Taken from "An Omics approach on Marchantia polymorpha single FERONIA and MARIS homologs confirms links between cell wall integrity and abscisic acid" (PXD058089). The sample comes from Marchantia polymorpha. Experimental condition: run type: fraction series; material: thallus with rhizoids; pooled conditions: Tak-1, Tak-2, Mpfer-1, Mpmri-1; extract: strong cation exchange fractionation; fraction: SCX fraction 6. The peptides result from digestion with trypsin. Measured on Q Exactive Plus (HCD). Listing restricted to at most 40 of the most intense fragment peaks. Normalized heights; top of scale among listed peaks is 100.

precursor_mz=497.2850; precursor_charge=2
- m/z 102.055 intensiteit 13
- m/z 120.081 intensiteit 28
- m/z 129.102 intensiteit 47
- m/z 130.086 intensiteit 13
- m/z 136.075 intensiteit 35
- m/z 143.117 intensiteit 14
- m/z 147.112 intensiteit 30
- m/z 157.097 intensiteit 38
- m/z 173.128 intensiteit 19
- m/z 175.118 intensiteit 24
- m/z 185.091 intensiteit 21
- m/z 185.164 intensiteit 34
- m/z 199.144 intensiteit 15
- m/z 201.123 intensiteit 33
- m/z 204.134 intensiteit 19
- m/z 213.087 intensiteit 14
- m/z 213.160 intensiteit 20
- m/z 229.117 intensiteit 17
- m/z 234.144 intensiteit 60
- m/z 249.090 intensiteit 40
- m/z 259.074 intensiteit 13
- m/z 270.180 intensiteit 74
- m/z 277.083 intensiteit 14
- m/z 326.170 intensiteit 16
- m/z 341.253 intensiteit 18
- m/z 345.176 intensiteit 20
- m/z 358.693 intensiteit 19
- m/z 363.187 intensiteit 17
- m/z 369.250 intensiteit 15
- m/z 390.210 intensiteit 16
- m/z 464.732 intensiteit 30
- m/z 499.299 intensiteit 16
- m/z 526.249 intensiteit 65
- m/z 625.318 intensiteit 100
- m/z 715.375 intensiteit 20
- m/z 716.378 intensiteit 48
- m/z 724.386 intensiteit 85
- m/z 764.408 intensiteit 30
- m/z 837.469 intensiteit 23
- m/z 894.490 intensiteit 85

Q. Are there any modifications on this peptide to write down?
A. No, there is none to report.

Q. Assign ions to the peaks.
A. 147.11 = y1 +K, 234.14 = y2 +S, 363.19 = y3 +E, 526.25 = y4 +Y, 625.32 = y5 +V, 724.39 = y6 +V, 837.47 = y7 +L, 894.49 = y8 +G, 157.10 = b2 +VG, 270.18 = b3 +L, 369.25 = b4 +V, 130.09 = y1-17, 345.18 = y3-18, 129.10 = a2, 341.25 = a4, 185.16 = int(LV-28), 199.14 = int(VV), 213.16 = int(LV), 102.06 = immonium E, 136.08 = immonium Y

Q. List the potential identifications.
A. VGLVVYESK
Probability: 99%

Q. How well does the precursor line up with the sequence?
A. The m/z calculates to 497.2844, so the error is +1.2 ppm.

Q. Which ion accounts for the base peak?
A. Peak m/z 625.318 -> y5: the last 5 residues (VYESK), charge 1+.

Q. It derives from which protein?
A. 3'-phosphate/5'-hydroxy nucleic acid ligase (AXG93_93s1330, A0A176WT43), residues 410 to 418.